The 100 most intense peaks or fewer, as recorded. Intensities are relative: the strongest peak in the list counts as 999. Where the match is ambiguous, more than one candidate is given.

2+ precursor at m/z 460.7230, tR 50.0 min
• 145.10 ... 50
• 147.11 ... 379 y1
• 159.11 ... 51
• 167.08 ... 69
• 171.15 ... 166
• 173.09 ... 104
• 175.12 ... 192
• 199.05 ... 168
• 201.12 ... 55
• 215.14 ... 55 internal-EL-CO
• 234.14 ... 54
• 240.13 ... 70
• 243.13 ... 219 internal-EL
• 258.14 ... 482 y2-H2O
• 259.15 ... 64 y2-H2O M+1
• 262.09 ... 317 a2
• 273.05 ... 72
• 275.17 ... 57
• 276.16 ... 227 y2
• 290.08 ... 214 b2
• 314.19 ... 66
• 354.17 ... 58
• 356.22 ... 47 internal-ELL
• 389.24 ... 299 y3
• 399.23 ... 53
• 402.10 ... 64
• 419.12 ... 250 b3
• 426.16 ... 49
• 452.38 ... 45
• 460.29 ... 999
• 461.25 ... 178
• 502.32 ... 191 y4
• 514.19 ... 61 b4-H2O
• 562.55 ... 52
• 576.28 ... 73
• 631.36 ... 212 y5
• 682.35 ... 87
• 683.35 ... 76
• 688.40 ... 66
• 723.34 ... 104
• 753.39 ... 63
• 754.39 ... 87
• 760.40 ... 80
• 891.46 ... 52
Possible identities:
1) C[Carbamidomethyl]EELLEK | tentative
2) C[Carbamidomethyl]EELIEK | tentative
Precursor neutral mass: 919.431 Da

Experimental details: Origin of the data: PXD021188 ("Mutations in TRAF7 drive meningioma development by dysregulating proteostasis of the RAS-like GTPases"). Taxonomy: Homo sapiens. Experimental condition: material: primary meningeal cells; extract: tryptic digest, total proteome. Peptides were generated by digestion with trypsin. What were the spectra measured on? Q Exactive HF.